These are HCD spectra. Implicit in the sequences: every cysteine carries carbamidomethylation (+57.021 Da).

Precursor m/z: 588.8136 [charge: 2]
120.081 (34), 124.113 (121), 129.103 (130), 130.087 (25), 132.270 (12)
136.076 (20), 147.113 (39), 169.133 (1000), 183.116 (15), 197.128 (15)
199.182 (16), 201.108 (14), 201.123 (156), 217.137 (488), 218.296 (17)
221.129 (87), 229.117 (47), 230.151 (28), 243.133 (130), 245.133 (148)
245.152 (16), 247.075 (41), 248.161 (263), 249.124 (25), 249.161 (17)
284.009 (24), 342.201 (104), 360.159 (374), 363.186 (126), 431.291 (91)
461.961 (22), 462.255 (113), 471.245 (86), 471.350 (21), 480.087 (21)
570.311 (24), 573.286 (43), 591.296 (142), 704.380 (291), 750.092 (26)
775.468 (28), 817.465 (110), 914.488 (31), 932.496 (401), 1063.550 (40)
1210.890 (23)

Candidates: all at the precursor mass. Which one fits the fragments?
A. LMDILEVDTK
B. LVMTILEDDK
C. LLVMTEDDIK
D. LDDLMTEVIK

Option A. The b and y ions that match come to 11 for A, 2 for B, 2 for C and 3 for D.

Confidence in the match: 0.99
Annotated peaks: 129.103 y_1-H2O; 130.087 y_1-NH3; 147.113 y_1; 201.123 int DI-CO; 217.137 a_2; 229.117 int DI; 230.151 y_2-H2O; 243.133 int LE; 245.133 b_2; 247.075 int MD; 248.161 y_2; 342.201 int DIL; 360.159 b_3; 363.186 y_3; 462.255 y_4; 471.245 int DILE; 573.286 y_5-H2O; 591.296 y_5; 704.380 y_6; 817.465 y_7; 914.488 y_8-H2O; 932.496 y_8; 1063.550 y_9